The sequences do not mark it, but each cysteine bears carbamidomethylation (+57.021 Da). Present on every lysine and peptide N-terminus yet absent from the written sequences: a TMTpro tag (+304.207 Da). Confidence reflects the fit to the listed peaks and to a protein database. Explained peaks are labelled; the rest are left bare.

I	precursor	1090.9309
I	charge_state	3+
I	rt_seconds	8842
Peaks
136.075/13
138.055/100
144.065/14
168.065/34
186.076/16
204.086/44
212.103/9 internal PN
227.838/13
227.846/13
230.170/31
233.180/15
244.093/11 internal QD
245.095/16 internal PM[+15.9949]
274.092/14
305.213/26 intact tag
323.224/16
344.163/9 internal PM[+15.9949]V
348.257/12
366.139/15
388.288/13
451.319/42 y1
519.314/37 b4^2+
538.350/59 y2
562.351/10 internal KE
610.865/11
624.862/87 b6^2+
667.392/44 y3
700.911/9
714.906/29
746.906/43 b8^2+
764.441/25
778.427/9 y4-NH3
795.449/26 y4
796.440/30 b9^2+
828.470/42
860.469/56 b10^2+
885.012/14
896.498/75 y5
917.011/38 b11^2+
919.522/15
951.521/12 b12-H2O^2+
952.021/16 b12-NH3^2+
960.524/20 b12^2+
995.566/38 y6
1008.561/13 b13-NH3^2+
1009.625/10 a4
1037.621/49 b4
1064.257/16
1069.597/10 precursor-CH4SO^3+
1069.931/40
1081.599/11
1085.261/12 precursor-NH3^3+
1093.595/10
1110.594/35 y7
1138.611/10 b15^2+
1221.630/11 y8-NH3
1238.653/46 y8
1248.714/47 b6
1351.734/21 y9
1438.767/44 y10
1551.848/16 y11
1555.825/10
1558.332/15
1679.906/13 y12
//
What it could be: {"GNKEPNPM[+15.9949]VQLSIQDVTQESK": "firm"}
Chemical formula: C122[13C]21H239N31[15N]6O46S; Theoretical neutral mass: 3269.7747 Da; Intensity explained: 63%; Cleavages seen: 15 of 20; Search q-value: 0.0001; Protein: Extended synaptotagmin-1 (ESYT1, Q9BSJ8); Residues: 495-515; Protein's organism: Homo sapiens

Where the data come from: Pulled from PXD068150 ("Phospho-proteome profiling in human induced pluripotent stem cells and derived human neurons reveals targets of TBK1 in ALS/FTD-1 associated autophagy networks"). Source organism: Homo sapiens. The sample: method: TMTpro 18-plex, Orbitrap HCD MS2. Peptides were generated by digestion with trypsin. Fragmentation was done with HCD.